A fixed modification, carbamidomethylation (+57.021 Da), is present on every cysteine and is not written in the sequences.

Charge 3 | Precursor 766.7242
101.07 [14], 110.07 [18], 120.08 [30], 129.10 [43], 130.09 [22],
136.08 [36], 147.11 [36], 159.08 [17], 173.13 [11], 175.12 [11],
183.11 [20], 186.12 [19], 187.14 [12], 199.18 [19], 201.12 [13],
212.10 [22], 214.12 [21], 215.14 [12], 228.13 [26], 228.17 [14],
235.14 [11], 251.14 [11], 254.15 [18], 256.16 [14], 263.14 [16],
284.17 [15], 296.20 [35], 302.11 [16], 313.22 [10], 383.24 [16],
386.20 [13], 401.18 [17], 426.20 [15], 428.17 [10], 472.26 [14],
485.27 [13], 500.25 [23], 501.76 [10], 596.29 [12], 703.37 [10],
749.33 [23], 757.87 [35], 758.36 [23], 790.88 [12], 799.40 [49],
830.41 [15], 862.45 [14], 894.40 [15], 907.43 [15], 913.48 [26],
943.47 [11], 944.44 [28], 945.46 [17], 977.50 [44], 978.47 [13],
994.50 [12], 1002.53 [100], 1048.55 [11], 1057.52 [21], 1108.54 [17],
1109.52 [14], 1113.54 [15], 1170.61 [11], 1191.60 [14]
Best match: ASLNVSEPNSELLNNFADVHK 90%
Mods: none | Formula: C99H156N28O35 | Monoisotopic mass: 2297.1288 Da | Precursor mass error: +9.6 ppm | Bond coverage: 10 of 20 | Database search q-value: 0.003 | Measured neutral mass: 2297.151 Da | Specificity: one end was not made by the enzyme | Residues whose order the peaks leave open: A1-S2, L3-N4, S6-E7, P8-E11, N15-D18
Peak assignments: 110.07 = imm H | 120.08 = imm F | 129.10 = y1-H2O+ | 130.09 = y1-NH3+ | 147.11 = y1+ | 159.08 = b2+ | 254.15 = b3-H2O+ | 284.17 = y2+ | 383.24 = y3+ | 386.20 = b4+ | 428.17 = SEPN internal | 485.27 = b5+ | 790.88 = y14-NH3++ | 799.40 = y14++ | 830.41 = y7+ | 907.43 = y16++ | 944.44 = y8+ | 1170.61 = y10+

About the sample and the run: The digest was prepared with trypsin. Ions fragmented via HCD.